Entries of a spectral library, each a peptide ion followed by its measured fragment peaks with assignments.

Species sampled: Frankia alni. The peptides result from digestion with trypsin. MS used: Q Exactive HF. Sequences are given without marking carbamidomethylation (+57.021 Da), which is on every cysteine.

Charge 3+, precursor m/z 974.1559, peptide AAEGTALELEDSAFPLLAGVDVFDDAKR
mz=201.124 | int=0.05
mz=211.145 | int=0.18 | label=int(PL)
mz=212.102 | int=0.05
mz=243.133 | int=0.06 | label=int(LE)
mz=258.107 | int=0.05 | label=int(AEG)
mz=270.108 | int=0.10
mz=324.228 | int=0.11 | label=int(PLL)
mz=341.145 | int=0.17
mz=369.223 | int=0.24
mz=374.249 | int=0.12 | label=y3
mz=412.183 | int=0.15 | label=b5-H2O
mz=430.191 | int=0.05 | label=b5
mz=454.229 | int=0.05
mz=483.222 | int=0.23 | label=b6-H2O
mz=489.281 | int=0.17 | label=y4
mz=501.230 | int=0.13 | label=b6
mz=596.298 | int=0.09 | label=b7-H2O
mz=596.792 | int=0.04 | label=y11^2+
mz=604.303 | int=0.05 | label=y5
mz=614.318 | int=0.10 | label=b7
mz=645.276 | int=0.09
mz=663.302 | int=0.05
mz=725.343 | int=0.09 | label=b8-H2O
mz=733.363 | int=0.11 | label=y6-H2O
mz=743.354 | int=0.11 | label=b8
mz=751.373 | int=0.20 | label=y6
mz=752.365 | int=0.09
mz=758.410 | int=0.41 | label=y14^2+
mz=831.941 | int=0.19 | label=y15^2+
mz=850.442 | int=0.19 | label=y7
mz=867.969 | int=0.05
mz=910.972 | int=0.06 | label=y17^2+
mz=911.484 | int=0.12
mz=965.469 | int=0.35 | label=y8
mz=968.496 | int=0.10 | label=y18^2+
mz=969.478 | int=0.04
mz=993.503 | int=0.04
mz=1033.003 | int=0.08 | label=y19^2+
mz=1033.521 | int=0.12
mz=1064.541 | int=0.11 | label=y9
mz=1089.562 | int=0.18 | label=y20^2+
mz=1090.584 | int=0.09
mz=1121.559 | int=0.72 | label=y10
mz=1131.546 | int=0.08
mz=1154.085 | int=0.24 | label=y21^2+
mz=1192.596 | int=0.73 | label=y11
mz=1210.616 | int=0.12 | label=y22^2+
mz=1232.626 | int=0.05
mz=1240.559 | int=0.08 | label=b13-H2O
mz=1241.582 | int=0.05
mz=1246.132 | int=0.05 | label=y23^2+
mz=1246.634 | int=0.10 | label=y23^2+ iso1
mz=1258.598 | int=0.05 | label=b13
mz=1281.695 | int=0.14
mz=1282.695 | int=0.15
mz=1305.669 | int=0.25 | label=y12
mz=1333.678 | int=0.19
mz=1387.625 | int=0.05 | label=b14-H2O
mz=1405.664 | int=0.12 | label=b14
mz=1418.753 | int=0.06 | label=y13
mz=1446.749 | int=0.12
mz=1515.816 | int=1.00 | label=y14
mz=1662.903 | int=0.18 | label=y15
mz=1663.879 | int=0.11
Confidence: near certain

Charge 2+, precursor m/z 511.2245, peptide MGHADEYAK
mz=77.826 | int=0.19
mz=84.081 | int=0.22 | label=K-NH3 immonium
mz=96.082 | int=0.21
mz=105.461 | int=0.17
mz=105.815 | int=0.19
mz=110.072 | int=1.00 | label=H immonium
mz=127.801 | int=0.18
mz=129.102 | int=0.96 | label=y1-H2O
mz=130.086 | int=0.36 | label=y1-NH3
mz=136.075 | int=0.21 | label=Y immonium
mz=147.113 | int=0.67 | label=y1
mz=209.105 | int=0.18 | label=int(HA)
mz=218.150 | int=0.29 | label=y2
mz=226.155 | int=0.23
mz=326.126 | int=0.21 | label=b3
mz=388.656 | int=0.18
mz=417.195 | int=0.72 | label=y7^2+
mz=445.703 | int=0.64 | label=y8^2+
mz=496.702 | int=0.26
mz=595.321 | int=0.23
mz=641.228 | int=0.19 | label=b6
mz=696.325 | int=0.34 | label=y6
Confidence: near certain

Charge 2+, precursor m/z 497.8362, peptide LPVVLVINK
mz=70.066 | int=0.50 | label=P immonium
mz=72.081 | int=0.55 | label=V immonium
mz=74.061 | int=0.05
mz=84.045 | int=0.13
mz=84.081 | int=0.23 | label=K-NH3 immonium
mz=86.097 | int=1.00 | label=L/I immonium
mz=86.234 | int=0.03
mz=87.056 | int=0.04 | label=N immonium
mz=88.040 | int=0.03
mz=101.072 | int=0.12
mz=102.055 | int=0.05
mz=110.072 | int=0.05
mz=120.081 | int=0.41
mz=129.066 | int=0.03
mz=129.102 | int=0.29 | label=y1-H2O
mz=130.087 | int=0.10 | label=y1-NH3
mz=136.076 | int=0.17
mz=143.118 | int=0.10
mz=145.097 | int=0.10
mz=147.113 | int=0.21 | label=y1
mz=159.091 | int=0.09
mz=169.133 | int=0.29 | label=int(PV-CO)
mz=173.092 | int=0.08
mz=173.129 | int=0.03
mz=175.070 | int=0.10
mz=175.119 | int=0.11
mz=183.149 | int=0.15 | label=a2
mz=185.165 | int=0.37 | label=int(VL-CO)
mz=187.107 | int=0.03
mz=187.143 | int=0.03
mz=197.128 | int=0.21 | label=int(PV)
mz=199.109 | int=0.05
mz=201.123 | int=0.03
mz=211.144 | int=0.14 | label=b2
mz=213.160 | int=0.12 | label=int(VL)
mz=215.166 | int=0.05
mz=226.118 | int=0.04
mz=227.176 | int=0.03
mz=244.166 | int=0.03
mz=261.156 | int=0.12 | label=y2
mz=296.197 | int=0.12 | label=int(PVV)
mz=302.566 | int=0.04
mz=310.210 | int=0.03 | label=b3
mz=312.229 | int=0.08 | label=int(VVL)
mz=333.192 | int=0.03
mz=374.240 | int=0.10 | label=y3
mz=376.153 | int=0.04
mz=409.281 | int=0.09 | label=b4
mz=411.296 | int=0.03 | label=int(VVLV)
mz=441.295 | int=0.32 | label=y8^2+
mz=473.312 | int=0.05 | label=y4
mz=489.240 | int=0.03
mz=586.396 | int=0.13 | label=y5
mz=674.383 | int=0.03
mz=685.459 | int=0.24 | label=y6
mz=718.410 | int=0.08
mz=721.407 | int=0.03
mz=782.412 | int=0.16
mz=784.530 | int=0.11 | label=y7
mz=821.440 | int=0.04
mz=881.591 | int=0.04 | label=y8
Confidence: near certain

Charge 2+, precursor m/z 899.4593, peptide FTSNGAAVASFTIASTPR
mz=129.103 | int=0.05
mz=136.076 | int=0.03
mz=173.092 | int=0.04
mz=175.119 | int=0.10 | label=y1
mz=221.128 | int=0.05 | label=a2
mz=249.098 | int=0.12
mz=249.123 | int=0.05 | label=b2
mz=272.168 | int=0.14 | label=y2
mz=302.528 | int=0.09
mz=318.143 | int=0.04 | label=b3-H2O
mz=330.137 | int=0.03
mz=366.138 | int=0.03
mz=384.152 | int=0.04
mz=435.177 | int=0.10
mz=460.250 | int=0.10 | label=y4
mz=483.217 | int=0.03
mz=484.215 | int=0.04
mz=490.194 | int=0.03 | label=b5-NH3
mz=531.285 | int=0.15 | label=y5
mz=533.238 | int=0.03
mz=543.223 | int=0.03
mz=554.293 | int=0.11
mz=561.226 | int=0.03 | label=b6-NH3
mz=564.221 | int=0.11
mz=567.272 | int=0.04
mz=614.251 | int=0.03
mz=615.260 | int=0.03
mz=622.306 | int=0.04
mz=631.286 | int=0.03 | label=b7-H2O
mz=649.295 | int=0.04 | label=b7
mz=664.681 | int=0.09
mz=665.016 | int=0.03
mz=672.317 | int=0.05
mz=730.355 | int=0.04 | label=b8-H2O
mz=745.425 | int=0.16 | label=y7
mz=759.365 | int=0.04
mz=826.308 | int=0.05
mz=892.495 | int=0.18 | label=y8
mz=971.450 | int=0.21
mz=979.520 | int=0.38 | label=y9
mz=996.512 | int=0.05
mz=1050.557 | int=1.00 | label=y10
mz=1086.466 | int=0.03
mz=1149.627 | int=0.53 | label=y11
mz=1220.664 | int=0.48 | label=y12
mz=1233.522 | int=0.03
mz=1291.692 | int=0.13 | label=y13
mz=1348.712 | int=0.14 | label=y14
mz=1427.677 | int=0.03
Confidence: near certain

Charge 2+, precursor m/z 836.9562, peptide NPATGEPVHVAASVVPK
mz=129.102 | int=0.50 | label=y1-H2O
mz=147.113 | int=0.14 | label=y1
mz=175.121 | int=0.05
mz=178.054 | int=0.03
mz=191.119 | int=0.04
mz=195.077 | int=0.04 | label=b2-NH3
mz=198.124 | int=0.04
mz=212.103 | int=0.26 | label=b2
mz=216.135 | int=0.31
mz=226.117 | int=0.04
mz=226.155 | int=0.15 | label=y2-H2O
mz=235.120 | int=0.05
mz=244.165 | int=1.00 | label=y2
mz=265.130 | int=0.10 | label=b3-H2O
mz=266.113 | int=0.11 | label=b3-NH3
mz=283.140 | int=0.12 | label=b3
mz=302.526 | int=0.03
mz=306.147 | int=0.04
mz=343.233 | int=0.10 | label=y3
mz=384.186 | int=0.04 | label=b4
mz=553.219 | int=0.05 | label=b6-NH3
mz=570.253 | int=0.14 | label=b6
mz=572.797 | int=0.03 | label=b12^2+
mz=607.302 | int=0.10 | label=b13-H2O^2+
mz=620.833 | int=0.05
mz=656.837 | int=0.04 | label=b14-H2O^2+
mz=695.888 | int=0.03 | label=y14^2+
mz=728.371 | int=0.05
mz=743.416 | int=0.04
mz=779.936 | int=0.05 | label=y16^2+
mz=780.430 | int=0.05
mz=827.950 | int=0.06 | label=prec-H2O^2+
mz=828.449 | int=0.11 | label=prec-NH3^2+
mz=860.502 | int=0.18
mz=907.543 | int=0.04 | label=y9
mz=929.518 | int=0.05
mz=1002.505 | int=0.06 | label=b10
mz=1028.578 | int=0.06
mz=1103.657 | int=0.23 | label=y11
mz=1147.623 | int=0.05
mz=1240.664 | int=0.66
mz=1289.720 | int=0.13 | label=y13
mz=1312.665 | int=0.04 | label=b14-H2O
mz=1313.665 | int=0.04 | label=b14-NH3
mz=1315.694 | int=0.03
mz=1330.683 | int=0.06 | label=b14
mz=1390.783 | int=0.13 | label=y14
mz=1391.759 | int=0.06
mz=1429.728 | int=0.30 | label=b15
Confidence: near certain

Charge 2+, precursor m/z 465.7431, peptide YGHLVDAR
mz=70.066 | int=0.11
mz=72.081 | int=0.21 | label=V immonium
mz=74.061 | int=0.04
mz=84.081 | int=0.21
mz=86.097 | int=0.36 | label=L/I immonium
mz=110.072 | int=0.52 | label=H immonium
mz=112.087 | int=0.03 | label=R-NH3 immonium
mz=115.087 | int=0.03
mz=129.102 | int=0.56
mz=130.086 | int=0.11
mz=136.075 | int=0.28 | label=Y immonium
mz=147.113 | int=0.19
mz=158.093 | int=0.03 | label=y1-NH3
mz=159.092 | int=0.06
mz=159.113 | int=0.12
mz=173.129 | int=0.04
mz=175.120 | int=0.31 | label=y1
mz=185.165 | int=0.19
mz=187.108 | int=0.03
mz=187.144 | int=0.14
mz=195.087 | int=0.10 | label=int(GH)
mz=201.124 | int=0.04
mz=215.139 | int=0.04
mz=215.237 | int=0.05
mz=223.063 | int=0.03
mz=223.154 | int=0.10 | label=int(HL-CO)
mz=225.099 | int=0.05
mz=229.128 | int=0.04 | label=y2-NH3
mz=246.156 | int=1.00 | label=y2
mz=251.150 | int=0.12 | label=int(HL)
mz=284.171 | int=0.03
mz=340.141 | int=0.03 | label=b3-H2O
mz=341.218 | int=0.04
mz=355.699 | int=0.33 | label=y6^2+
mz=358.150 | int=0.32 | label=b3
mz=360.029 | int=0.05
mz=361.026 | int=0.11
mz=361.184 | int=0.04 | label=y3
mz=362.027 | int=0.17
mz=366.695 | int=0.11
mz=384.212 | int=0.18 | label=y7^2+
mz=432.088 | int=0.06
mz=456.271 | int=0.06
mz=456.763 | int=0.03
mz=460.249 | int=0.22 | label=y4
mz=470.271 | int=0.10
mz=471.230 | int=0.05 | label=b4
mz=551.286 | int=0.12
mz=573.335 | int=0.37 | label=y5
mz=656.344 | int=0.05
mz=717.406 | int=0.11
Confidence: near certain